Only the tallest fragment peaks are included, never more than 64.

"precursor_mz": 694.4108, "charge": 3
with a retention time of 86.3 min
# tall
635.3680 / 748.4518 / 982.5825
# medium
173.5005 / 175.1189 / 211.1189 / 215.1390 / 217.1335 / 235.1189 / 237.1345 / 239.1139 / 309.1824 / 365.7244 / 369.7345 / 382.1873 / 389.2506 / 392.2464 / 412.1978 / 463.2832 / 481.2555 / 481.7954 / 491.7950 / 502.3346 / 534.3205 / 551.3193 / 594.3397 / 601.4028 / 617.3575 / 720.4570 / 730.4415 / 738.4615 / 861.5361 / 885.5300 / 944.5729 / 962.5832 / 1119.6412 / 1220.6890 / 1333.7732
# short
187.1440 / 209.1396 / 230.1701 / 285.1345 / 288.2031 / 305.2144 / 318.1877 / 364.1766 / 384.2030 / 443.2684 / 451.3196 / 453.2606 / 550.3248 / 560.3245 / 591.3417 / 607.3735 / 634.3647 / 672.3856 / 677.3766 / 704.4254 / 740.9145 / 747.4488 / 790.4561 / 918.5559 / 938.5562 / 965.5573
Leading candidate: (tmtpro)-SAATLITHPFHVITLR (confidence 0.99)
Modifications: a TMTpro tag on the N-terminus; Formula: C90[13C]7H158N24[15N]2O24; Error: -0.6 ppm; Share of listed intensity explained: 88%; Bond coverage: 15 of 15; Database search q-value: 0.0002
Annotation: y1 175.1189 | int TL-CO 187.1440 | int HV-CO 209.1396 | int TH-CO 211.1189 | int TL 215.1390 | int HP 235.1189 | int HV 237.1345 | int TH 239.1139 | int FH 285.1345 | y2 288.2031 | cleaved tag 305.2144 | y6 2+ 369.7345 | int HPF 382.1873 | int FHV 384.2030 | y3 389.2506 | b1 392.2464 | y7 2+ 443.2684 | b2 463.2832 | int PFHV 481.2555 | y8 2+ 491.7950 | y4 502.3346 | b3 534.3205 | b8 2+ 550.3248 | y9-H2O 2+ 551.3193 | y9 2+ 560.3245 | int PFHVI 594.3397 | y5 601.4028 | a4 607.3735 | b4-H2O 617.3575 | b4 635.3680 | b10 2+ 672.3856 | y6-H2O 720.4570 | b5-H2O 730.4415 | y6 738.4615 | b11 2+ 740.9145 | b5 748.4518 | b12 2+ 790.4561 | b6 861.5361 | y7 885.5300 | b7-H2O 944.5729 | b7 962.5832 | y8-NH3 965.5573 | y8 982.5825 | y9 1119.6412 | y10 1220.6890 | y11 1333.7732

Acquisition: Biological source: Rattus norvegicus. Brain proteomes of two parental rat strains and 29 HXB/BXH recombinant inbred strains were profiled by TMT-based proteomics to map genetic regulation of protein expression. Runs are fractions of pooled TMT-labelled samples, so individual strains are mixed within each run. Recorded for this sample: material: whole brain. Digest: trypsin. Recorded with HCD fragmentation (instrument: Orbitrap Fusion).